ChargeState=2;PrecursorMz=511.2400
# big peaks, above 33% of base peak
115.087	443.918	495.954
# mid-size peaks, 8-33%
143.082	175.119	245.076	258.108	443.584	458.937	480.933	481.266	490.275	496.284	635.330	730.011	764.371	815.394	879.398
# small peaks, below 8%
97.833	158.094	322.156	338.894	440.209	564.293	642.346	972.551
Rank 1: AADEAK[+114.0429]M[+15.9949]R
Est. probability: 99%
Competing matches: none
Mods: a diglycine remnant of ubiquitin on K6 and oxidation on M7
Molecular formula: C39H68N14O16S
Monoisotopic mass: 1020.4658 Da
Error: -0.4 ppm
Explained intensity: 34%
Cleavages seen: 6 of 7
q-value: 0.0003
Protein match: ATP-dependent RNA helicase DHX15 (Dhx15, O35286)
Fragment assignments: a2 115.087, b2 143.082, y1-NH3 158.094, y1 175.119, b3 258.108, y2 322.156, y6^2+ 440.209, y3 564.293, y4 635.330, y5 764.371, y6 879.398

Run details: Source species: Mus musculus. Sample details: material: macrophages; treatment: vehicle (PBS); extract: K-ε-GG ubiquitin remnant peptide enrichment. For digestion, trypsin was used. Fragmentation: HCD; instrument: Q Exactive.